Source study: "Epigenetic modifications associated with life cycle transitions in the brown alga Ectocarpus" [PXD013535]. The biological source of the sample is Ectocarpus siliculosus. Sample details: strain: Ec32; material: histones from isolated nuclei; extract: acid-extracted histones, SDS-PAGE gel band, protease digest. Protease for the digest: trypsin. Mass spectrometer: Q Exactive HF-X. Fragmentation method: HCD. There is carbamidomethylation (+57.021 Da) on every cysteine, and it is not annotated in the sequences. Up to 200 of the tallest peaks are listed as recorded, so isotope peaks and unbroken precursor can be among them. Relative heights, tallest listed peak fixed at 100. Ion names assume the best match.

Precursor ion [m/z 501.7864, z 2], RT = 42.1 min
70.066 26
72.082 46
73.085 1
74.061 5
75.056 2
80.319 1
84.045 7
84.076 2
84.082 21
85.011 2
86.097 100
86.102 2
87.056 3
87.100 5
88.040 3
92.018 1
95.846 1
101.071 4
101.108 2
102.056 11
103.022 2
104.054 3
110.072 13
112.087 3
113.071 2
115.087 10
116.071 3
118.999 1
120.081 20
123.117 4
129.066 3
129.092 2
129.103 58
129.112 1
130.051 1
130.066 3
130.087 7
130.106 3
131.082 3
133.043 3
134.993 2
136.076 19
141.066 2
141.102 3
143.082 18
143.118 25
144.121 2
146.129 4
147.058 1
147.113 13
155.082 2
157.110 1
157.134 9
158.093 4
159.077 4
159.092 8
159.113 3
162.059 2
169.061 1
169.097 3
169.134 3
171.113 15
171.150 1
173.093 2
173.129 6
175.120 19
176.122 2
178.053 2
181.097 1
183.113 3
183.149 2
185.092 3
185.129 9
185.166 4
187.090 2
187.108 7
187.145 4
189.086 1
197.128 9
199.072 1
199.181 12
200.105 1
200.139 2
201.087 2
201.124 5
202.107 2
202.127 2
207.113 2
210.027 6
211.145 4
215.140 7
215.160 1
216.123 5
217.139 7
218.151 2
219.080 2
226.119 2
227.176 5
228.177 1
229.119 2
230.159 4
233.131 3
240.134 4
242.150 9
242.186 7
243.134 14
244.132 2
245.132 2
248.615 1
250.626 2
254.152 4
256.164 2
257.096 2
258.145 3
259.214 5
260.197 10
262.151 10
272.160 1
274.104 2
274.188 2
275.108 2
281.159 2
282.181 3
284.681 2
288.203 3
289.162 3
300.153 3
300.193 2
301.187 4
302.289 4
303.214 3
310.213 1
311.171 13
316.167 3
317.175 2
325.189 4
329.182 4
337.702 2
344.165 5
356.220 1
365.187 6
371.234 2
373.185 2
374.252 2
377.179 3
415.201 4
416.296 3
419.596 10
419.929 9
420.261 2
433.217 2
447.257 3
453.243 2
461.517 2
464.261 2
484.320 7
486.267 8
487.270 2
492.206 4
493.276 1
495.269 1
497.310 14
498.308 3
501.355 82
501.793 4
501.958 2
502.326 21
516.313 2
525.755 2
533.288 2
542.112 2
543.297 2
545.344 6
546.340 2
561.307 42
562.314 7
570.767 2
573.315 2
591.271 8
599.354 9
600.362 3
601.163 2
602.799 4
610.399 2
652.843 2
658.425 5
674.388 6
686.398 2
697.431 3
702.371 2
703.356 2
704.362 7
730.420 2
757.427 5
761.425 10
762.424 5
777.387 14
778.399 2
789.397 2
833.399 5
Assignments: 147.113 -> y1, 218.151 -> y2, 365.187 -> y3, 561.307 -> y5, 281.159 -> y5 2+, 674.388 -> y6, 337.702 -> y6 2+, 761.425 -> y7, 143.082 -> b2, 242.150 -> b3, 329.182 -> b4, 129.103 -> y1-H2O, 130.087 -> y1-NH3, 200.139 -> y2-H2O, 201.124 -> y2-NH3, 497.310 -> y5-CH4SO, 697.431 -> y7-CH4SO, 311.171 -> b4-H2O, 115.087 -> a2, 301.187 -> a4, 493.276 -> p-NH3 2+, 240.134 -> internal-AVS-H2O, 258.145 -> internal-AVS, 282.181 -> internal-VSI-H2O, 300.193 -> internal-VSI, 310.213 -> internal-IPV, 344.165 -> internal-PVM(ox), 415.201 -> internal-PVM(ox)A, 70.066 -> Imm-P, 72.082 -> Imm-V, 84.082 -> Imm-K-NH3, 86.097 -> Imm-L/I, 101.108 -> Imm-K, 104.054 -> Imm-M, 73.085 -> Imm-V isotope, 87.100 -> Imm-L/I isotope, 202.127 -> y2-NH3 isotope, 562.314 -> y5 isotope, 762.424 -> y7 isotope
Top hit: AAVSIPVM(ox)AK, 0.99
Formula: C44H79N11O13S; Calculated mass: 1001.5580 Da; Precursor error: +0.3 ppm; Intensity explained: 39%; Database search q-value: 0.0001; Protein's organism: Ectocarpus siliculosus; Precursor neutral mass: 1001.558 Da